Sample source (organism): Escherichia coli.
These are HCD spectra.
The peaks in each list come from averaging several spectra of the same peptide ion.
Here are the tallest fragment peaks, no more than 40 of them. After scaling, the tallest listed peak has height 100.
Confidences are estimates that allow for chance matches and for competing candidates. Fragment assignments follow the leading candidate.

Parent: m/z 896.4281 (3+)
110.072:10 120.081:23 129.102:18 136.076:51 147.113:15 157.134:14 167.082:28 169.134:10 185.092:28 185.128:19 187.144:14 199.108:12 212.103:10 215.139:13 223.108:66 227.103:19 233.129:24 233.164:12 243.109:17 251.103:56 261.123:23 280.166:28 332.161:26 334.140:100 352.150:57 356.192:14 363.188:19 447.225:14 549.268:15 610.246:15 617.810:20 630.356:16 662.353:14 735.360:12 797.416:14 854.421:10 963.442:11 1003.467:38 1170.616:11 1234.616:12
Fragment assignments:
- immonium H, 110.072
- immonium F, 120.081
- immonium Y, 136.076
- internal AL-CO, 157.134
- internal PS-H2O, 167.082
- internal PS, 185.092
- internal AL, 185.128
- internal TL-CO, 187.144
- internal EP-CO, 199.108
- internal TL, 215.139
- a2+, 223.108
- internal EP, 227.103
- internal PY-CO, 233.129
- b2+, 251.103
- internal PY, 261.123
- internal PYA, 332.161
- b3-H2O+, 334.140
- b3+, 352.150
- b4-H2O+, 447.225
- internal PYAYD, 610.246
- y16++, 963.442
- y8+, 1003.467
Best hit: SYTLPSLPYAYDALEPHFDKQTM - uncertain